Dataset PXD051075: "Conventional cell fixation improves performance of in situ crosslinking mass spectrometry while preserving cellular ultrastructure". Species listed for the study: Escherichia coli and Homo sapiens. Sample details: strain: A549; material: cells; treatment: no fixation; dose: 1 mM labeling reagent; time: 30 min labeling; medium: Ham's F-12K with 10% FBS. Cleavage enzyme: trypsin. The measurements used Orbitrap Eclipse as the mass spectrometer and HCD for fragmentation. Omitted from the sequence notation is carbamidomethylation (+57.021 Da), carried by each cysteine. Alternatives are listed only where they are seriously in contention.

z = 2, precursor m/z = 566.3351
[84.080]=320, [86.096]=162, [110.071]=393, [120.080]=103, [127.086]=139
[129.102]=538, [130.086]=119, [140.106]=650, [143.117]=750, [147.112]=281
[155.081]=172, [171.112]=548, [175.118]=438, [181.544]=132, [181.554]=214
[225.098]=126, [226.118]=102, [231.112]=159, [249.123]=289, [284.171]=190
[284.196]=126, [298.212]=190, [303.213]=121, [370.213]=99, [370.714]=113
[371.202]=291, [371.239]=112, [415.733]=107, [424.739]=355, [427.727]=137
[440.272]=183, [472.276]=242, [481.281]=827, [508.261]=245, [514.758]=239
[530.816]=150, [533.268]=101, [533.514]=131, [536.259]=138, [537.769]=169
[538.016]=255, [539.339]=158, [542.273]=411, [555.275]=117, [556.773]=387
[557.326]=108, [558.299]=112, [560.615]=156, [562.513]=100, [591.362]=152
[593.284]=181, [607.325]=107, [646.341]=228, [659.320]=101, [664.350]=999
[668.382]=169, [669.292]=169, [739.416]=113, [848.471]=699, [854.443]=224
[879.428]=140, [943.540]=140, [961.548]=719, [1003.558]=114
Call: AVLK(prop)GVHSHK
Probability: 90%
Runners-up: -
Calculated mass: 1130.6560 Da; Error: -0.3 ppm; Explained intensity: 56%; Backbone bonds with an ion: 9 of 9; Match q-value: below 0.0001; Protein match: Large ribosomal subunit protein uL23 (RPL23A, P62750); Residues: 27-36; Precursor neutral mass: 1130.656 Da; Residues whose order the peaks leave open: none
Explained peaks: 664.350 is y6, 481.281 is y8 2+, 143.117 is a2, 961.548 is y8, 848.471 is y7, 171.112 is b2, 129.102 is y1-H2O, 110.071 is immonium H, 424.739 is y7 2+, 84.080 is immonium K-NH3, 371.202 is y3, 147.112 is y1, 508.261 is y4, 472.276 is y8-H2O 2+, 646.341 is y6-H2O, 298.212 is int LK(prop), 284.171 is y2, 86.096 is immonium L/I, 530.816 is y9 2+, 943.540 is y8-H2O, 284.196 is b3, 225.098 is int HS, 130.086 is y1-NH3, 557.326 is prec-H2O 2+, 415.733 is y7-H2O 2+, 607.325 is y5